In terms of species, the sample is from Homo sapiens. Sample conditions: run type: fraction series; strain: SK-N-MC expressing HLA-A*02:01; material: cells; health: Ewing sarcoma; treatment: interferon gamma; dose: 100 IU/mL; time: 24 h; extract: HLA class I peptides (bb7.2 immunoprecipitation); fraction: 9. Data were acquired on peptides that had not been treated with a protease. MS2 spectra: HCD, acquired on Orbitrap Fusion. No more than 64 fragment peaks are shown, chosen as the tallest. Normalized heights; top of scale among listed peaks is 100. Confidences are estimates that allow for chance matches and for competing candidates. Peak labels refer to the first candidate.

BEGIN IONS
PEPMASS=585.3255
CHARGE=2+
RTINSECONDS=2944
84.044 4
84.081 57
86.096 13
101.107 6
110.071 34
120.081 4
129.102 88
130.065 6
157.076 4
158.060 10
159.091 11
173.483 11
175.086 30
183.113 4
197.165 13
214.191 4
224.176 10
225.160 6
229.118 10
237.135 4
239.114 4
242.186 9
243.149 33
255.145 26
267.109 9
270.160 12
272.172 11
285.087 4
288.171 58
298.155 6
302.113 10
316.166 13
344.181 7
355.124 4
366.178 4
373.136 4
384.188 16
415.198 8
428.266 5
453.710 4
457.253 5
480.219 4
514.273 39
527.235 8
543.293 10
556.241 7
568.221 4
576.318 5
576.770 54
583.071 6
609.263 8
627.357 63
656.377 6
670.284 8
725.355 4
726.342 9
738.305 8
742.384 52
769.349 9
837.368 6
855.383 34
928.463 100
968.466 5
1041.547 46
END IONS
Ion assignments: 272.172 (y2 +PR) | 457.253 (y4 +GQ) | 514.273 (y5 +G) | 627.357 (y6 +I) | 742.384 (y7 +D) | 928.463 (y8 +W) | 1041.547 (y9 +L) | 242.186 (b2 +KL) | 428.266 (b3 +W) | 543.293 (b4 +D) | 656.377 (b5 +I) | 255.145 (y2-17) | 725.355 (y7-17) | 224.176 (b2-18) | 225.160 (b2-17) | 101.107 (a1) | 214.191 (a2) | 576.318 (p-18^2) | 229.118 (internal DI) | 302.113 (internal WD) | 415.198 (internal LWD) | 84.044 (Imm-Q-17) | 84.081 (Imm-K-17) | 86.096 (Imm-L/I) | 159.091 (Imm-W)
Hits:
- KLWDIGGQPR (low, 50%)
- KIWDIGGQPR (low, 50%)
The sequence fits with Ile and with Leu.
Measured neutral mass: 1168.636 Da